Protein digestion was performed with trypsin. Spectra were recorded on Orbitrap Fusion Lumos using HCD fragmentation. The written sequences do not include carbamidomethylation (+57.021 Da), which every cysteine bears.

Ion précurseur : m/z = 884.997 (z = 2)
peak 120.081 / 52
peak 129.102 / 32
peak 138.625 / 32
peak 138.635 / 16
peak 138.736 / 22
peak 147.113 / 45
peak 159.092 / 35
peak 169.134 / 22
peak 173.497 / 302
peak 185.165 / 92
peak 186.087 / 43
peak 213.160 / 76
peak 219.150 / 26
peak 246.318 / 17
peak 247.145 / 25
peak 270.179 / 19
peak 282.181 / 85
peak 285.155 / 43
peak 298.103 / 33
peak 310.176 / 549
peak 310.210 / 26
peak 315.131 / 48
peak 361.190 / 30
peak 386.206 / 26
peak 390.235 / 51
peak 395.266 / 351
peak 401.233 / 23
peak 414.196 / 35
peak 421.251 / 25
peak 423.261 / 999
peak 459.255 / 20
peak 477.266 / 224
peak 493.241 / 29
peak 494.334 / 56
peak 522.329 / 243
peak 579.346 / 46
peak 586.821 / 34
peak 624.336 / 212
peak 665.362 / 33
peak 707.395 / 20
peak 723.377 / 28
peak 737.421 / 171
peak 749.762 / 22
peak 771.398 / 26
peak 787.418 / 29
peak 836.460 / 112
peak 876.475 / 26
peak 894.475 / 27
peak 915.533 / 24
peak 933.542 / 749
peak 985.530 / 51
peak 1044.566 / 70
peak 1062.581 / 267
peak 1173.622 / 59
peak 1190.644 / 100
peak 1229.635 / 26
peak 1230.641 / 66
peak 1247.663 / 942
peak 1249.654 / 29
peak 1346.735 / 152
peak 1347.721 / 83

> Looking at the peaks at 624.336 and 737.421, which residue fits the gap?
A gap of 113.085 fits leucine or isoleucine (L/I), residue mass 113.084.

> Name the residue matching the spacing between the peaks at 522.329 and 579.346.
The separation is 57.017, consistent with glycine (G) at residue mass 57.021.

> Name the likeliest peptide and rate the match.
1) [Gln->pyro-Glu]-QVVLVGQEPVLFSGSVK 99%

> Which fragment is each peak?
immonium F = 120.081, y1-H2O = 129.102, y1 = 147.113, VL-CO internal = 185.165, GQ internal = 186.087, VL internal = 213.160, LVG internal = 270.179, a3 = 282.181, VGQ internal = 285.155, b3 = 310.176, PVL internal = 310.210, GQE internal = 315.131, y4 = 390.235, a4 = 395.266, VGQE internal = 414.196, b4 = 423.261, y5-H2O = 459.255, y5 = 477.266, a5 = 494.334, b5 = 522.329, b6 = 579.346, y11-H2O(2+) = 586.821, y6 = 624.336, y13-NH3(2+) = 665.362, y7 = 737.421, b8 = 836.460, precursor-NH3(2+) = 876.475, y9-H2O = 915.533, y9 = 933.542, y10-H2O = 1044.566, y10 = 1062.581, y11-NH3 = 1173.622, y11 = 1190.644, y12-NH3 = 1230.641, y12 = 1247.663, y13 = 1346.735

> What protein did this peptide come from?
Antigen peptide transporter 2 (Tap2, P36371), residues 544 to 560.

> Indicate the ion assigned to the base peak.
The m/z 423.261 peak is b4, meaning the first 4 residues (QVVL), charge 1+.

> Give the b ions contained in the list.
b3, b4, b5, b6 and b8.